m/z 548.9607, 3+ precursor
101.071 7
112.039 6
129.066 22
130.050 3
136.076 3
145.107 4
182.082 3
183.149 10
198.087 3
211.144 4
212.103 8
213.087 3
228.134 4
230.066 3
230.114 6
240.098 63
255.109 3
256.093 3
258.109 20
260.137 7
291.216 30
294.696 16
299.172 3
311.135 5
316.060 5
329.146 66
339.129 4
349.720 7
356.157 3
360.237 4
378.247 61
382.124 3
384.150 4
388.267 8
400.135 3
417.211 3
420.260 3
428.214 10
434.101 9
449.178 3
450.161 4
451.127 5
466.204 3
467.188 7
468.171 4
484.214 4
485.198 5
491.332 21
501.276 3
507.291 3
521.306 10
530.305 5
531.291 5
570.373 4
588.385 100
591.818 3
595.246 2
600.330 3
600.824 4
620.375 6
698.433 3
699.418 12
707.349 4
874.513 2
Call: [Acetyl]-SQAVQTNGTQPLSK[iTRAQ4plex] [99%]
Modified residues: acetylation on the N-terminus and an iTRAQ 4-plex tag on K14 | Formula: C66[13C]3H117N20[15N]O25 | Bonds covered: 9 of 13 | From protein: E3 ubiquitin-protein ligase RING2 (RNF2, Q99496) | Protein positions: 2-15 | Organism: Homo sapiens | Measured neutral mass: 1643.860 Da
Annotated peaks: [(588.385, "y4"), (329.146, "b3"), (240.098, "b2-H2O"), (378.247, "y2"), (291.216, "y1"), (491.332, "y3"), (258.109, "b2"), (294.696, "y4++"), (699.418, "y5-NH3"), (183.149, "internal-PL-CO"), (428.214, "b4"), (349.720, "y5-H2O++"), (101.071, "imm. Q"), (230.114, "a2"), (311.135, "b3-H2O"), (228.134, "internal-VQ"), (570.373, "y4-H2O"), (211.144, "internal-PL"), (360.237, "y2-H2O"), (600.824, "y10-NH3++"), (299.172, "internal-QAV"), (130.050, "b1"), (600.330, "y10-H2O++"), (698.433, "y5-H2O"), (874.513, "y7")]

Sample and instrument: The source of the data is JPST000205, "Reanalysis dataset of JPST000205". Material from Homo sapiens was analysed. Quantitative proteomics comparing a metastatic clone of the colorectal cancer cell line HCT116 with its non-metastatic parent clone. Samples were iTRAQ 4-plex labelled (metastatic: 116/117. Experimental condition: strain: HCT116; material: cells; health: colorectal cancer; itraq mix: metastatic clone (116, 117) vs non-metastatic parent clone (114, 115). Protein digestion was performed with trypsin. Acquisition was done on LTQ Orbitrap Velos.